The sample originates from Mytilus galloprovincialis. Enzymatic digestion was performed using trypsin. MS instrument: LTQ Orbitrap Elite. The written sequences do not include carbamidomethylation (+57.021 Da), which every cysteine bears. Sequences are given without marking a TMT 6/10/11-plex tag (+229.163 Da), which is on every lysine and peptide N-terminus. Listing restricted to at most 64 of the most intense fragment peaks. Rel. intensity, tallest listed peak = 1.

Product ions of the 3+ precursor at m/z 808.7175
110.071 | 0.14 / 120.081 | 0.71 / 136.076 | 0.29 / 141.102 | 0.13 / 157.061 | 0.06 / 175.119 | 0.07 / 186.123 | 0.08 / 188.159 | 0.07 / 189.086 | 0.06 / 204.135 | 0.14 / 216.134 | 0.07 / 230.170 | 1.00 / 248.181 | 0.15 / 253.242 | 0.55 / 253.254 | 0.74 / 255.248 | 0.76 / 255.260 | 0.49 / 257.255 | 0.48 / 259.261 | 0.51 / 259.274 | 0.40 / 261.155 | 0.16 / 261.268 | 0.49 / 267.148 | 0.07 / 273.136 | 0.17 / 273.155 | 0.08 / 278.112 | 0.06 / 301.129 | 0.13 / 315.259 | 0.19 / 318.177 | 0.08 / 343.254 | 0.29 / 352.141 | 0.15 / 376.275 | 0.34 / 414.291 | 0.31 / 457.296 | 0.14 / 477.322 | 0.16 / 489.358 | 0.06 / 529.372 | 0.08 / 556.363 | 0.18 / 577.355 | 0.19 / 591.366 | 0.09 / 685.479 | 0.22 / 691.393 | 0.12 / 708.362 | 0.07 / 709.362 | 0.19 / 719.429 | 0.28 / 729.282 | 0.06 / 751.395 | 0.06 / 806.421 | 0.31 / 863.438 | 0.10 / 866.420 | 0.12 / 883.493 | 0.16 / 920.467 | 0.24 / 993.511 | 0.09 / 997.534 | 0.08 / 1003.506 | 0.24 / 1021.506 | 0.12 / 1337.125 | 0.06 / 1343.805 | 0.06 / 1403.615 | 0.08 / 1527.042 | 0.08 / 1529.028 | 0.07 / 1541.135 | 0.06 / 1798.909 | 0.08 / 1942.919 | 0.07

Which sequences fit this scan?
1) IAYNDGGTFSSSEDCNTK, probability 99%

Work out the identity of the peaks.
376.275 [y1], 477.322 [y2], 591.366 [y3], 751.395 [y4], 866.420 [y5], 1403.615 [y10], 343.254 [b1], 414.291 [b2], 577.355 [b3], 691.393 [b4], 806.421 [b5], 863.438 [b6], 920.467 [b7], 1021.506 [b8], 1003.506 [b8-H2O], 315.259 [a1], 993.511 [a8], 120.081 [immonium F], 136.076 [immonium Y], 230.170 [whole tag]